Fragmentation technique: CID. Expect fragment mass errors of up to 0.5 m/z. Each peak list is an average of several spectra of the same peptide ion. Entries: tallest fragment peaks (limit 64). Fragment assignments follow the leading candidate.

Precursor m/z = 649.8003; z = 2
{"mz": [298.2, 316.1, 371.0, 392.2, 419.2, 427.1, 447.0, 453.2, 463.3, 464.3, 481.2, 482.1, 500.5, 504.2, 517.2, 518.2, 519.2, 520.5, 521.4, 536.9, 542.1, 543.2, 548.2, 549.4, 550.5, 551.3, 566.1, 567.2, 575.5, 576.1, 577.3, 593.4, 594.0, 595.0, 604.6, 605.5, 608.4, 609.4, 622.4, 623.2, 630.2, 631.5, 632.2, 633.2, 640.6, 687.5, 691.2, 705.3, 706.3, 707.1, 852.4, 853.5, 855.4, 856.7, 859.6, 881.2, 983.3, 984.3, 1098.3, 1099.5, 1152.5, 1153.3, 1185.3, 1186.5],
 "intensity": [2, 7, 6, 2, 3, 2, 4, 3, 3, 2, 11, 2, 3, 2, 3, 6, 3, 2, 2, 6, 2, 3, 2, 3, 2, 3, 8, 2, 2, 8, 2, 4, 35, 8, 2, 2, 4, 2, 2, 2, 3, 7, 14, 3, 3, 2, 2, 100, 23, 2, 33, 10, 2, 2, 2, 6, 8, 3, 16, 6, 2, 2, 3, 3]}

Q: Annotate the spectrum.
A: 705.3 y7; 594.0 b5; 852.4 y8; 706.3 y7 13C; 1098.3 y10; 853.5 y8 13C; 566.1 a5; 576.1 b5-18; 595.0 b5 13C; 983.3 y9; 316.1 b3; 1099.5 y10 13C; 1185.3 y11; 984.3 y9 13C; 551.3 y5; 419.2 a4; 1186.5 y11 13C; 691.2 b6

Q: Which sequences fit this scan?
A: ISDMFPGSTSEK 0.99

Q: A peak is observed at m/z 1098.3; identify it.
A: The identity of the m/z 1098.3 peak is y10: the last 10 residues (DMFPGSTSEK), charge 1+.

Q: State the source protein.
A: Uncharacterized protein tam13 (tam13, G2TRQ0), residues 43 to 54.

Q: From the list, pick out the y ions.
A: y5, y7, y8, y9, y10 and y11.